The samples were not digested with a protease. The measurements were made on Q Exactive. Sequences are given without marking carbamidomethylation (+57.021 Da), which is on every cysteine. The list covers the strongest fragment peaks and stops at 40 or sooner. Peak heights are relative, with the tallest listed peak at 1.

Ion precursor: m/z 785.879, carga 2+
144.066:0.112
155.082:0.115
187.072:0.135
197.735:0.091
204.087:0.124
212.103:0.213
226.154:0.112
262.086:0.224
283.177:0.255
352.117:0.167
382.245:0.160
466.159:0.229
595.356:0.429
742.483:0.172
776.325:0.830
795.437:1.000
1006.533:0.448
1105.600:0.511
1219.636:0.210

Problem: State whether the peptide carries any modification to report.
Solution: Yes, the peptide has oxidation on M13.

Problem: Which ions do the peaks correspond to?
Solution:
b8	795.44
y7	776.33
b11	1105.60
b10	1006.53
b6	595.36
b3	283.18
y4	466.16
int(NM[+15.9949])	262.09
int(PN)	212.10
b12	1219.64
y3	352.12
b4	382.25
y2-H2O	187.07
b2	155.08
int(PK)	226.15

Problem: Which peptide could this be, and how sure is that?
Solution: GPKVNVEAPNVNM[+15.9949]EG [99%]